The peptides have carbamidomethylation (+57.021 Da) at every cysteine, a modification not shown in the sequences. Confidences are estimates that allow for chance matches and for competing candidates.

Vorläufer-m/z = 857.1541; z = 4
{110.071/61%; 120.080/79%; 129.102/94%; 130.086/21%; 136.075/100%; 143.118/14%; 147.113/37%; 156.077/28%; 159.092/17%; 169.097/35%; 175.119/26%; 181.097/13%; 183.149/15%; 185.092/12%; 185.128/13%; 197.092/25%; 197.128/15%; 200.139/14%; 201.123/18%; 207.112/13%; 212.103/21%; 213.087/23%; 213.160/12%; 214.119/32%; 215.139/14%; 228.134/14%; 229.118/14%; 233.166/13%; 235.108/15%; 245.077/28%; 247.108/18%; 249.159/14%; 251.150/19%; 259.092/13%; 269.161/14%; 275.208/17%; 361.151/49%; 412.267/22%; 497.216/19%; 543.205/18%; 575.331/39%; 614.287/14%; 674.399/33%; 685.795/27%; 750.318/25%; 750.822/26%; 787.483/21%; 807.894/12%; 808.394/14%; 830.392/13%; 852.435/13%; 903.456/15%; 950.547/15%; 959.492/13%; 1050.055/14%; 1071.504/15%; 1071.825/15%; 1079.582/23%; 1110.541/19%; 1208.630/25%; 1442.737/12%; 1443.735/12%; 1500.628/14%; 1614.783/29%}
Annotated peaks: 147.113: y1, 275.208: y2, 412.267: y3, 575.331: y4, 674.399: y5, 787.483: y6, 950.547: y7, 1079.582: y8, 1208.630: y9, 1442.737: y11, 1614.783: y13, 807.894: y13^2, 1071.504: y27^3, 214.119: b2, 129.102: y1-18, 130.086: y1-17, 197.092: b2-17, 201.123: EV-28 internal, 207.112: SF-28 internal, 212.103: NP internal, 213.160: IV internal, 229.118: EV internal, 235.108: SF internal, 245.077: DE internal, 259.092: EE internal, 543.205: PNDTD internal, 110.071: imm. H, 120.080: imm. F, 136.075: imm. Y, 808.394: y13^2 13C, 1443.735: y11 13C
Assignment: VNPNDTDVHVDYVDEVGDSFEEYIVYHKK [0.90]
Error: +4.0 ppm
Explained intensity: 59%
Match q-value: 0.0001
Measured neutral mass: 3424.587 Da
Order not fixed by the main ion series: V1-N2, P3-V16, G17-D18, S19-F20

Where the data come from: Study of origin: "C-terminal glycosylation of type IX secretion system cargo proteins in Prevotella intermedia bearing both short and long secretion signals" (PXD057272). Sample: Prevotella intermedia ATCC 25611 = DSM 20706. Recorded for this sample: strain: ATCC 25611; medium: brain-heart infusion and tryptic soy broth with hemin, vitamin K and cysteine; time: 24 h growth. Digestion of the proteins employed trypsin. The instrument in this experiment was Orbitrap Fusion Lumos.